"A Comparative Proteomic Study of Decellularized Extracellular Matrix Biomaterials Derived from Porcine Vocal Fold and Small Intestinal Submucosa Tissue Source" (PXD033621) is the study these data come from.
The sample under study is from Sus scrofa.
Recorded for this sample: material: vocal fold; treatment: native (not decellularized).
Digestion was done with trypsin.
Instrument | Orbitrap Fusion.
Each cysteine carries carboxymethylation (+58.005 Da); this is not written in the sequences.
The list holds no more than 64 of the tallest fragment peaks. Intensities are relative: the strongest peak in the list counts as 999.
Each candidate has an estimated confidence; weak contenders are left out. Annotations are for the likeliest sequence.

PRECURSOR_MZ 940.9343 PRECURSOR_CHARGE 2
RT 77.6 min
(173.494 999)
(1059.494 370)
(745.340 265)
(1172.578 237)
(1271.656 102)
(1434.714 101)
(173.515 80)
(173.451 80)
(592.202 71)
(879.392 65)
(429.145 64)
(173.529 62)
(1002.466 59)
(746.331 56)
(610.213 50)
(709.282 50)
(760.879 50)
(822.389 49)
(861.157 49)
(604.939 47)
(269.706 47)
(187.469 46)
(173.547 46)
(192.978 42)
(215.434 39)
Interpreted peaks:
745.340  y7
1002.466  y10
1059.494  y11
1172.578  y12
1271.656  y13
1434.714  y14
610.213  b5
709.282  b6
879.392  b8
429.145  b4-H2O
592.202  b5-H2O
Proposed sequence: ECGVYVIGGSIPEEDAGK - 90%
Modifications: only the fixed ones
Cleavages seen: 6 of 17
Stretches of unproven order: E1-V4, G9-I11, P12-K18